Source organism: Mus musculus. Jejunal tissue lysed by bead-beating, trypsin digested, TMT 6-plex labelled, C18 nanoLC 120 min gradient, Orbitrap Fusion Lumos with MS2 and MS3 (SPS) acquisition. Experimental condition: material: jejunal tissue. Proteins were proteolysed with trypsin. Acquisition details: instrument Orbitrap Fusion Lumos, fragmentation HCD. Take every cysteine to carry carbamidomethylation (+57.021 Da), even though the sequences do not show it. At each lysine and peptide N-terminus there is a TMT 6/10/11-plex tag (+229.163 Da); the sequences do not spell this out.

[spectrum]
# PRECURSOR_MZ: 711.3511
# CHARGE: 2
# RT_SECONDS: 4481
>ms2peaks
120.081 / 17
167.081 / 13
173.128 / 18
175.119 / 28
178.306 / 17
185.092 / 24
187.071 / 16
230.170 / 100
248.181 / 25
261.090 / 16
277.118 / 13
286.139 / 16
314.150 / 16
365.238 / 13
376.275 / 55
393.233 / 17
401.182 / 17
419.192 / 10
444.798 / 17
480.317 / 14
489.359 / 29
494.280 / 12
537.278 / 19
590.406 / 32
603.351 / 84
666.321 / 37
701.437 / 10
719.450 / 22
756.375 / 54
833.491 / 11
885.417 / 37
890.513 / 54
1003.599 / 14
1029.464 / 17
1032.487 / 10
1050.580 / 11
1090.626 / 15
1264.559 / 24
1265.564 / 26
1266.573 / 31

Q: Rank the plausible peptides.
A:
1. YTFDEFSQR (confidence 99%)

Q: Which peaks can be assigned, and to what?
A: 175.12 [y1], 537.28 [y4], 666.32 [y5], 1029.46 [y8], 393.23 [b1], 494.28 [b2], 756.38 [b4], 885.42 [b5], 1032.49 [b6], 365.24 [a1], 120.08 [immonium F], 230.17 [tag ion]